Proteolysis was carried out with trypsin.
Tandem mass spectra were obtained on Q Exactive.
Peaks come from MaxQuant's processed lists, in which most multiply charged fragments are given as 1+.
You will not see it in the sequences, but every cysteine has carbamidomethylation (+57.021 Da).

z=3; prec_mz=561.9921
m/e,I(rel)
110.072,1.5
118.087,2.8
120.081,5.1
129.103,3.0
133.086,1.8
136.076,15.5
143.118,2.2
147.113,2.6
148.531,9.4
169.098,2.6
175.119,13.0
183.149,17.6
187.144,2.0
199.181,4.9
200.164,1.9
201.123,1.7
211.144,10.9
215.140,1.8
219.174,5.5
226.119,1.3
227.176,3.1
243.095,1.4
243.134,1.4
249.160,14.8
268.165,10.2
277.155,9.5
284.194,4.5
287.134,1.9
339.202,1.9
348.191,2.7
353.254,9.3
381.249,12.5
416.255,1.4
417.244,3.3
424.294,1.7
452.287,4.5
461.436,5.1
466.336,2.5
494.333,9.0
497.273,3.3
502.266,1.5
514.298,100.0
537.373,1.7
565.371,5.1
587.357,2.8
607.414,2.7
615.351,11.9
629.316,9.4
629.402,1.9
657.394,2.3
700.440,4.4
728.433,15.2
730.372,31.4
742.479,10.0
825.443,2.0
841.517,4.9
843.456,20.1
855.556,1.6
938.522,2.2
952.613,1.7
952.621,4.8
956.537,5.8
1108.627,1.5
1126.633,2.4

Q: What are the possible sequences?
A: IYAPLGLLLTDPIER 0.99

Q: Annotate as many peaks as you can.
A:
y1+	175.119
y3+	417.244
y4+	514.298
y6+	730.372
y7+	843.456
y8+	956.537
b2+	277.155
b3+	348.191
b6+	615.351
b7+	728.433
b8+	841.517
y2-NH3+	287.134
y4-NH3+	497.273
y7-H2O+	825.443
y8-H2O+	938.522
y10-H2O+	1108.627
a2+	249.160
a6+	587.357
a7+	700.440
int. AP	169.098
int. PL-CO	183.149
int. LT-CO	187.144
int. LL-CO	199.181
int. PL	211.144
int. LT	215.140
int. LL	227.176
int. IE	243.134
int. PLG	268.165
int. LGL	284.194
int. APLG	339.202
int. PLGL	381.249
int. PLGLL	494.333
int. PLGLLL	607.414
imm Y	136.076

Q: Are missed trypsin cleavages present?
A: No missed cleavages.

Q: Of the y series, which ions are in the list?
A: y1, y3, y4, y6, y7 and y8.

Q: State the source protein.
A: Golgin subfamily A member 7 (golga7, A8E5H4), residues 111 to 125.